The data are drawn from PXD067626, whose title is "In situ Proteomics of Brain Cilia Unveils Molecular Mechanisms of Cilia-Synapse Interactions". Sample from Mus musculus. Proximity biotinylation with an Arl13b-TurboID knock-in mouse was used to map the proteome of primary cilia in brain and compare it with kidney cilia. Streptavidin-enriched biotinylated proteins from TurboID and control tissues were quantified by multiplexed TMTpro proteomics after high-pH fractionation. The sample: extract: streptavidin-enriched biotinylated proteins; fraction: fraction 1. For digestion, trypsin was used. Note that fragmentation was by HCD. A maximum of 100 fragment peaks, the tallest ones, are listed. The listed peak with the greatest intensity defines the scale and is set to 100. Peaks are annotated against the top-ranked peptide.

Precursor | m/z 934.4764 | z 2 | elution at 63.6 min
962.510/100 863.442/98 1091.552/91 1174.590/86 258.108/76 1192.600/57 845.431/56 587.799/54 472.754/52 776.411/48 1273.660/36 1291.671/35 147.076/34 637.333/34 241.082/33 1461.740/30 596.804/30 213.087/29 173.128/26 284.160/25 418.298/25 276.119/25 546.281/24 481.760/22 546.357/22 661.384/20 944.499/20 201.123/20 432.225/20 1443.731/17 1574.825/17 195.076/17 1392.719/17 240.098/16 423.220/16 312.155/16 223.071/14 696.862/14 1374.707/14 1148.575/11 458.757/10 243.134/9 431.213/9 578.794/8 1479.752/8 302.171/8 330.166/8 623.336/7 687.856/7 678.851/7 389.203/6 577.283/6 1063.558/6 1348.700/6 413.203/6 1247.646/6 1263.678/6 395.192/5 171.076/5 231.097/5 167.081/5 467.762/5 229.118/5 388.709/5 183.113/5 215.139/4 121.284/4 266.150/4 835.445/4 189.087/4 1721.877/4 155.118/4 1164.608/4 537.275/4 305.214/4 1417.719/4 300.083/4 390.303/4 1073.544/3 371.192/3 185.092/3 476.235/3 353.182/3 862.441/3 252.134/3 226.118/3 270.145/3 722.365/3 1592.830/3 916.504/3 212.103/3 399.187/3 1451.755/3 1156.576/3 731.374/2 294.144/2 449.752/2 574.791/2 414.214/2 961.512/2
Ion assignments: 147.08 [y1]; 171.08 [int TS-H2O]; 173.13 [int TV-CO]; 183.11 [int TV-H2O]; 189.09 [int TS]; 201.12 [int TV]; 213.09 [int ET-H2O]; 215.14 [int IE-CO]; 229.12 [int VE]; 231.10 [int ET]; 243.13 [int IE]; 258.11 [y2-H2O]; 276.12 [y2]; 284.16 [int TVT-H2O]; 302.17 [int TVT]; 305.21 [tag ion]; 312.16 [int VET-H2O]; 330.17 [int VET]; 371.19 [y3-H2O]; 389.20 [y3]; 390.30 [a1]; 418.30 [b1]; 431.21 [int ETVT]; 476.24 [y4]; 546.36 [b2]; 577.28 [y5]; 661.38 [b3]; 776.41 [b4]; 835.45 [a5]; 845.43 [b5-H2O]; 863.44 [b5]; 944.50 [b6-H2O]; 962.51 [b6]; 1063.56 [a7]; 1073.54 [b7-H2O]; 1091.55 [b7]; 1164.61 [a8]; 1174.59 [b8-H2O]; 1192.60 [b8]; 1263.68 [a9]; 1273.66 [b9-H2O]; 1291.67 [b9]; 1374.71 [b10-H2O]; 1392.72 [b10]; 1451.76 [a11]; 1461.74 [b11-H2O]; 1479.75 [b11]; 1574.83 [b12-H2O]; 1592.83 [b12]; 1721.88 [b13]
Peptide call: [+304.2071]-LQDDSVETVTSIEQ 99%
Modified residues: a TMTpro tag on the N-terminus; Molecular formula: C72[13C]7H131N17[15N]2O32; Theoretical neutral mass: 1866.9383 Da; Precursor error: -0.0 ppm; Share of listed intensity explained: 69%; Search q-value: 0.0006; Source protein: Protein farnesyltransferase subunit beta (Fntb, Q8K2I1); Protein positions: 35-48; Neutral mass: 1866.938 Da; Peptide ends: one end was not made by the enzyme; Order not shown by the fragments: none